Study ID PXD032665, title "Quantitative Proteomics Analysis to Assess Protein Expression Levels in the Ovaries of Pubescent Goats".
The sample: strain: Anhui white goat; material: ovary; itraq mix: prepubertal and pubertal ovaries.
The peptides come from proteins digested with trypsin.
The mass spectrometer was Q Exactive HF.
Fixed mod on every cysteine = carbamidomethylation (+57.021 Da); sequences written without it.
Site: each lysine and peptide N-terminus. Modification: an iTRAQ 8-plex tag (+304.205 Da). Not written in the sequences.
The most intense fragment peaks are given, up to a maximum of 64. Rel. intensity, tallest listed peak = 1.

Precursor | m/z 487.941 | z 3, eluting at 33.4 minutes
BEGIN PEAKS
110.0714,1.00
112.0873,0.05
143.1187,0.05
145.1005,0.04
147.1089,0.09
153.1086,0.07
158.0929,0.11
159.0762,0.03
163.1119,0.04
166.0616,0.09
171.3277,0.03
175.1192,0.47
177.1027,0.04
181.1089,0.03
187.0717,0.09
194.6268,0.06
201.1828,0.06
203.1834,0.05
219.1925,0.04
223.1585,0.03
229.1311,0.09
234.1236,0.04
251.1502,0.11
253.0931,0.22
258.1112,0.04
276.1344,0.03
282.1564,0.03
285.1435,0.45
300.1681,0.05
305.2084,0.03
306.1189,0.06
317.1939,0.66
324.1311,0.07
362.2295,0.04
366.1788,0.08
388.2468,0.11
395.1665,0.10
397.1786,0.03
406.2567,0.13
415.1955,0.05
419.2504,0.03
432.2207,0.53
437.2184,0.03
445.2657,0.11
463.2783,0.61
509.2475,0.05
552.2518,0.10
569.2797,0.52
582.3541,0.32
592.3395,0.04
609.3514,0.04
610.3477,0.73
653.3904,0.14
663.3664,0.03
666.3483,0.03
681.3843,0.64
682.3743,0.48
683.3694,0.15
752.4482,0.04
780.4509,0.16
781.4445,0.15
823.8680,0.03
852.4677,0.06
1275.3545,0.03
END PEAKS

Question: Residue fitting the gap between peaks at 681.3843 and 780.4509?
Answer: Measured gap 99.0666 versus residue mass 99.0684: a match to valine (V).

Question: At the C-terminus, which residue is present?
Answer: R, that is, arginine.

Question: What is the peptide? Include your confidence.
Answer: TGFAVIHDAAR
P(correct): 99%
Other contenders: none close

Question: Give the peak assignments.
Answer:
175.12,y1
317.19,y3
432.22,y4
569.28,y5
285.14,y5^2
682.37,y6
781.44,y7
852.47,y8
406.26,b1
463.28,b2
610.35,b3
681.38,b4
780.45,b5
158.09,y1-NH3
229.13,y2-NH3
300.17,y3-NH3
415.20,y4-NH3
552.25,y5-NH3
276.13,y5-H2O^2
445.27,b2-H2O
592.34,b3-H2O
663.37,b4-H2O
582.35,a3
653.39,a4
159.08,internal DA-CO
187.07,internal DA
251.15,internal IH
253.09,internal HD
258.11,internal DAA
324.13,internal HDA
366.18,internal IHD
395.17,internal HDAA
437.22,internal IHDA
110.07,H immonium
112.09,R-NH3 immonium

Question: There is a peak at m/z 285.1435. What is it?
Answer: What appears at m/z 285.1435 is y5^2, namely the last 5 residues (HDAAR), charge 2+.

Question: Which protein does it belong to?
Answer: Cyclin-dependent kinase 4 inhibitor C (CDKN2C, A0A452F547), residues 69 to 79.